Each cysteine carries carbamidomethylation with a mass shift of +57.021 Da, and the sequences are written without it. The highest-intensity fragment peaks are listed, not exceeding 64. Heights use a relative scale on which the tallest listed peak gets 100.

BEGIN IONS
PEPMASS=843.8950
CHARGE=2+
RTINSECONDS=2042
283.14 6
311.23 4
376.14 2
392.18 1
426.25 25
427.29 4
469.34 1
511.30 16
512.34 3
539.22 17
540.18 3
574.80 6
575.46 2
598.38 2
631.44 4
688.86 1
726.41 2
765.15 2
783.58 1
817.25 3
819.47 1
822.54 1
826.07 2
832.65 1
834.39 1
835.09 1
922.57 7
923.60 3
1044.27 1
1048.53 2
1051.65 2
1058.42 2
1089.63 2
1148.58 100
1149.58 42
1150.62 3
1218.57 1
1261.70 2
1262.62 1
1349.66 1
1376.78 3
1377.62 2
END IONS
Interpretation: YFDIPEPVQEMYR (0.99)
Chemical formula: C78H111N17O23S
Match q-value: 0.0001
Order not shown by the fragments: Y1-F2, P5-E6, P7-V8, Y12-R13
Peak assignments: 469.34 y3, 598.38 y4, 726.41 y5, 922.57 y7, 1148.58 y9, 574.80 y9^2+, 1261.70 y10, 631.44 y10^2+, 1376.78 y11, 311.23 b2, 426.25 b3, 539.22 b4, 1089.63 b9, 1349.66 b11, 283.14 a2, 511.30 a4, 427.29 b3 13C, 540.18 b4 13C, 923.60 y7 13C, 1149.58 y9 13C, 1262.62 y10 13C, 1377.62 y11 13C

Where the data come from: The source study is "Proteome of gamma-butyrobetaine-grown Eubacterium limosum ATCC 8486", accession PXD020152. The biological source of the sample is Eubacterium limosum. Digestion of the proteins employed trypsin. Instrument used: Orbitrap Fusion. Fragment tolerance: 0.5 m/z.